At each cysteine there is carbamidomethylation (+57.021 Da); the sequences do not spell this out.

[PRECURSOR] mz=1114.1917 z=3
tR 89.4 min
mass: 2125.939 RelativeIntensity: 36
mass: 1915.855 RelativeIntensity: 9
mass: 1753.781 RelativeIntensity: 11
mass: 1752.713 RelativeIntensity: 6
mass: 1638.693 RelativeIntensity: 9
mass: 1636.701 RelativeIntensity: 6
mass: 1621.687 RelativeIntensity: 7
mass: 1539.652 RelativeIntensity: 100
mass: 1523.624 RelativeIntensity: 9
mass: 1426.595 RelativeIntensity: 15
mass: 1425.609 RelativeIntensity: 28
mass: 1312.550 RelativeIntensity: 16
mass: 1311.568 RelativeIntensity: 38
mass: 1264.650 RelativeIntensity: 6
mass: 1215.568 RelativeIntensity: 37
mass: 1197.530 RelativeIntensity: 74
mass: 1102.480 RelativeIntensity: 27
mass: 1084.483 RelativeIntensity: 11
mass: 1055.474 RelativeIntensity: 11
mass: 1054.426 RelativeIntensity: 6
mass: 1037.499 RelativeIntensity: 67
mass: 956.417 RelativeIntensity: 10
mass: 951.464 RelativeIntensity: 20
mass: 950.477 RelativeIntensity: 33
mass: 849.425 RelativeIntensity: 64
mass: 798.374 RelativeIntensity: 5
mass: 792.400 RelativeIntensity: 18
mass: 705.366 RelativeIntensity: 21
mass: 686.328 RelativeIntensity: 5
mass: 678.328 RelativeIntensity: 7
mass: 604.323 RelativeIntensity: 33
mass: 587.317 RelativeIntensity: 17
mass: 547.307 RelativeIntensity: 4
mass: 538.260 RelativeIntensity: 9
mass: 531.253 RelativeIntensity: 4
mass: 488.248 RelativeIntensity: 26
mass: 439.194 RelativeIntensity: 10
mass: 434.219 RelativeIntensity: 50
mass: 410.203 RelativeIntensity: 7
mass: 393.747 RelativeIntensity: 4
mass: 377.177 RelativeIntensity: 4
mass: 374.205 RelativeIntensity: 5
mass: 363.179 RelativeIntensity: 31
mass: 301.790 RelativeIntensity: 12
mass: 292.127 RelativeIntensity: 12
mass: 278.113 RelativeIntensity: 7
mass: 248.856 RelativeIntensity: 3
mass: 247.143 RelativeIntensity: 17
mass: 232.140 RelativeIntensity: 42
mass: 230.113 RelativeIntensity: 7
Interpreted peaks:
y2	232.140
y3	363.179
y4	434.219
y5	547.307
y6	604.323
y7	705.366
y8	792.400
y9	849.425
y10	950.477
y11	1037.499
y12	1197.530
y13	1311.568
y14	1425.609
y15	1539.652
y16	1638.693
y18	1915.855
y20	2125.939
b2	247.143
b3	410.203
b4	538.260
b9	1102.480
b10	1215.568
y16-NH3	1621.687
b8-H2O	956.417
b9-H2O	1084.483
int(TQ)	230.113
int(YN)	278.113
int(YQ)	292.127
int(PIY)	374.205
int(YNV)	377.177
int(FYQ)	439.194
int(PIYN)	488.248
int(PIYNV)	587.317
Best hit: VFYQFGMTQIPIYNVNNNCSTGSTGLAMGR
Certainty: 99%
Monoisotopic mass: 3339.5475 Da; Explained intensity: 86%; Cleavages seen: 21 of 29; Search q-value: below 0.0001; Protein: propanoyl-CoA C-acyltransferase (SMACR_08249, A0A8S8ZMG0); Observed mass: 3339.553 Da; Order taken from the database: V1-F2, F5-Q9, P11-I12, Y13-N14, G29-R30

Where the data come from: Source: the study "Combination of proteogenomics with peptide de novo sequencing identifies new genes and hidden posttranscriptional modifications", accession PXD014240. Species: Sordaria macrospora. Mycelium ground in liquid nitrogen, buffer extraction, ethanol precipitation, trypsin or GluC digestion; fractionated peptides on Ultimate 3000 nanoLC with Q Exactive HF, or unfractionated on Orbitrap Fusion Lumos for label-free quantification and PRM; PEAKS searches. Experimental condition: strain: R19027 (wild type); genotype: wild type; genome: PRJNA391581; material: mycelium; time: 7 days; medium: BMM liquid medium; method: trypsin digestion, pH 8. The protease here was trypsin.